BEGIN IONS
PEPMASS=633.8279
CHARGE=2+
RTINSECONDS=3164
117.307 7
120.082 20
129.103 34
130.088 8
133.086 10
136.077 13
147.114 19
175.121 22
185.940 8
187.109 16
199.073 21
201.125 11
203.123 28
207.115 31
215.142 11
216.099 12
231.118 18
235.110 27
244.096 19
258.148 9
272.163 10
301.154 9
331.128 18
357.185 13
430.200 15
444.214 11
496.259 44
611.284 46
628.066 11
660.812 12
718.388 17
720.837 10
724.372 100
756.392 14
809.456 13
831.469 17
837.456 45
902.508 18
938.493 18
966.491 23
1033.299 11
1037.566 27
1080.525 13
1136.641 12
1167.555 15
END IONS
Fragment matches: 120.082: imm(F); 175.121: y1; 187.109: b2; 207.115: int. FS-28; 216.099: int. NE-28; 235.110: int. FS; 244.096: int. NE; 301.154: b3; 331.128: int. SNE; 430.200: b4; 444.214: int. SNEI; 496.259: y4; 611.284: y5; 724.372: y6; 837.456: y7; 966.491: y8; 1080.525: y9; 1167.555: y10
Likeliest peptide: VSNEILDFSSR (confidence 99%)
Modifications: none
Error: +12.7 ppm
Share of listed intensity explained: 55%
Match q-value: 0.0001
Measured neutral mass: 1265.641 Da
Order not fixed by the main ion series: F8-S10

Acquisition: Digestion was done with trypsin. MS instrument: Orbitrap Fusion | fragmentation: HCD.